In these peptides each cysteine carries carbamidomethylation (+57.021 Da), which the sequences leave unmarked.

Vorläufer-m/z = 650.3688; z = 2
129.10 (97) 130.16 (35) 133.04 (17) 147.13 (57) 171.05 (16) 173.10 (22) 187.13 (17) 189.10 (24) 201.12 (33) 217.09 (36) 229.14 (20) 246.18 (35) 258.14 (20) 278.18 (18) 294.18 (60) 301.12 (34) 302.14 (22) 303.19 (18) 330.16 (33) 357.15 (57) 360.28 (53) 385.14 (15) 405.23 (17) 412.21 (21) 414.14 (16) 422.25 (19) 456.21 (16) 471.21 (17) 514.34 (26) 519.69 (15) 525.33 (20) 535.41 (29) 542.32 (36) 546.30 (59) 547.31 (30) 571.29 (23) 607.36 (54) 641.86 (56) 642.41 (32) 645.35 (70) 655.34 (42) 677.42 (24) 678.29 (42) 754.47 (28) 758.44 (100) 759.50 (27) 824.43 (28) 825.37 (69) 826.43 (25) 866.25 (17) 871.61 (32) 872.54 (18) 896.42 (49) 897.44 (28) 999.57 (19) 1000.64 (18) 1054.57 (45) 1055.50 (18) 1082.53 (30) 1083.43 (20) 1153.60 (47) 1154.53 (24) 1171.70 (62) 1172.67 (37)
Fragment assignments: 147.13 y1, 246.18 y2, 303.19 y3, 360.28 y4, 546.30 y6, 645.35 y7, 758.44 y8, 871.61 y9, 999.57 y10, 1171.70 y12, 301.12 b3, 542.32 b5, 655.34 b6, 754.47 b7, 1054.57 b11, 1153.60 b12, 129.10 y1-H2O, 229.14 y2-NH3, 412.21 b4-NH3, 525.33 b5-NH3, 514.34 a5, 759.50 y8 iso1, 872.54 y9 iso1, 1055.50 b11 iso1, 1154.53 b12 iso1, 1172.67 y12 iso1
Leading candidate: KGDQIIVGEGGVK (prob. 99%)
Modifications: none | Formula: C56H98N16O19 | Precursor error: +2.8 ppm | Explained intensity: 49% | Bonds covered: 10 of 12 | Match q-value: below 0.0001 | Protein match: Ornithine cyclodeaminase (Nmar_0863, A9A1C4) | Location: 143-155 | Species: Nitrosopumilus maritimus | Precursor neutral mass: 1298.723 Da | Order not fixed by the main ion series: G2-D3, G8-E9

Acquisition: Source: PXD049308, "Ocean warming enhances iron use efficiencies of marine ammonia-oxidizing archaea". The sample derives from Nitrosopumilus maritimus SCM1. Experimental condition: strain: SCM1; material: whole cells; medium: trace metal clean medium with 1 mM ammonia. Proteins were cut into peptides with trypsin. Which instrument? Orbitrap Fusion. Fragment masses are of low resolution, good to about 0.5 m/z.